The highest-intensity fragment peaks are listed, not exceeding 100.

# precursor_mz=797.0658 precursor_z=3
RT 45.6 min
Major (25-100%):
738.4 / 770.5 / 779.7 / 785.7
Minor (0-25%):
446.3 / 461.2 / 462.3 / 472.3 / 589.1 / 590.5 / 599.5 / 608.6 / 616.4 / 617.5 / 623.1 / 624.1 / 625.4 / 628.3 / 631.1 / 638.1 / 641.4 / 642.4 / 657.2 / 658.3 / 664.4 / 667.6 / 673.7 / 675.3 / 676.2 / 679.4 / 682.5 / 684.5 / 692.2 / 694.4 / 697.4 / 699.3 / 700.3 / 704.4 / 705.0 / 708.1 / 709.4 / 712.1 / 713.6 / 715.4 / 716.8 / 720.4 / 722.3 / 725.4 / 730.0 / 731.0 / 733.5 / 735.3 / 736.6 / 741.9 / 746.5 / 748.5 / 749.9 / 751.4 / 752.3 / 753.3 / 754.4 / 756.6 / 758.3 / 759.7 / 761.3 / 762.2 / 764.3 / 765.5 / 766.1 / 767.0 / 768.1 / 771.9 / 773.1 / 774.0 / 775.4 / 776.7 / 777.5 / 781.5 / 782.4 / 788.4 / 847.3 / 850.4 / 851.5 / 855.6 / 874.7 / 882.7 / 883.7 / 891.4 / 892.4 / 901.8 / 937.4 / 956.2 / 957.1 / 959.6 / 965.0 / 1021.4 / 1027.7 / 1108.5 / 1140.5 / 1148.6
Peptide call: (tmt)-IEK(ac)GVGGNNGGNGNGGGAFSQAR - almost certain, 99%
Elemental formula: C95[13C]4H158N33[15N]O35
Theoretical neutral mass: 2388.1733 Da
Precursor error: +0.9 ppm
Share of listed intensity explained: 22%
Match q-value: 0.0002
From protein: Transcription factor Sp1 (SP1, P08047)
Protein positions: 17-39
Order taken from the database: I1-E2, V5-G6, G7-N8, N9-N12, A18-F19, S20-A22
Peak identities: 461.2 -> y4 | 462.3 -> y4 isotope | 472.3 -> b2 | 642.4 -> b3 | 679.4 -> y6 | 682.5 -> y15 2+ | 699.3 -> b4 | 700.3 -> b4 isotope | 713.6 -> b13 2+ | 761.3 -> b14-H2O 2+ | 770.5 -> b14 2+ or a5 | 775.4 -> y8-H2O | 781.5 -> b5-NH3 | 850.4 -> y9 | 851.5 -> y9 isotope | 855.6 -> b6 | 965.0 -> b19 2+ | 1021.4 -> y11 | 1108.5 -> b22 2+

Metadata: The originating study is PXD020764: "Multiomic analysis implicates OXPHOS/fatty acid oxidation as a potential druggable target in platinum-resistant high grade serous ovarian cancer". The sample was obtained from Homo sapiens. Experimental condition: material: cells; health: high grade serous ovarian cancer; extract: acetyl-lysine peptide enrichment (acetylome); multiplexed conditions: cell line pairs (platinum-sensitive and resistant), carboplatin 8 h, 24 h or vehicle, plus bridge channel. Digestion enzyme: trypsin. Instrument: Orbitrap Fusion; fragmentation: CID. Low-resolution MS/MS; allow 0.5 m/z on fragment masses.